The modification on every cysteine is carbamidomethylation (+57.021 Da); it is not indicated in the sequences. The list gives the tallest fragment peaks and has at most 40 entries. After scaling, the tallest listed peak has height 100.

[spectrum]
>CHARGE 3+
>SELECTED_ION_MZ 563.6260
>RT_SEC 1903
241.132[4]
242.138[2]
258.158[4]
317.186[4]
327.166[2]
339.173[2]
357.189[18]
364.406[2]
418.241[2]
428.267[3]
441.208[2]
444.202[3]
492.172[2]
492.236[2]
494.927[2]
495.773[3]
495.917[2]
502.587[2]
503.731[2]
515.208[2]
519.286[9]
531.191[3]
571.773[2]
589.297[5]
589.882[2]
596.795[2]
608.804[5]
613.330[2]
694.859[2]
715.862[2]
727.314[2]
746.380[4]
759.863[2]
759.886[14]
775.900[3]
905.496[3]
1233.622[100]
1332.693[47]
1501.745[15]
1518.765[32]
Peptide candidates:
1) GIWVGADRDSITTAAR 0.90
Modifications: none
Molecular formula: C72H117N23O24
Error: -4.7 ppm
Bonds covered: 6 of 15
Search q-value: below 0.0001
From protein: RNA-binding protein, YlxR family (CCNA_00042, A0A0H3C2L2)
Residues: 54-69
Protein's organism: Caulobacter vibrioides
Measured neutral mass: 1687.856 Da
Stretches of unproven order: G1-I2, G5-D7, R8-I11, T13-R16
Peak labels: 1233.622 (y12) | 1332.693 (y13) | 1518.765 (y14) | 357.189 (b3) | 1501.745 (y14-17) | 759.886 (y14(2+)) | 519.286 (y5) | 608.804 (y12-17(2+)) | 495.773 (y9(2+)) | 418.241 (y4)

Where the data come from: The sample was prepared from Caulobacter vibrioides NA1000. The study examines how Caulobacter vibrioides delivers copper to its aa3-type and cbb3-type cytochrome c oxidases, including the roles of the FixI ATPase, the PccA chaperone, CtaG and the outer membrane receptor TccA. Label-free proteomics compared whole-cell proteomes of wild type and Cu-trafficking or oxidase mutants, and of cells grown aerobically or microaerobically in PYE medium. Sample details: strain: NA1000; material: whole cells. The protease here was trypsin. Measured on timsTOF Pro.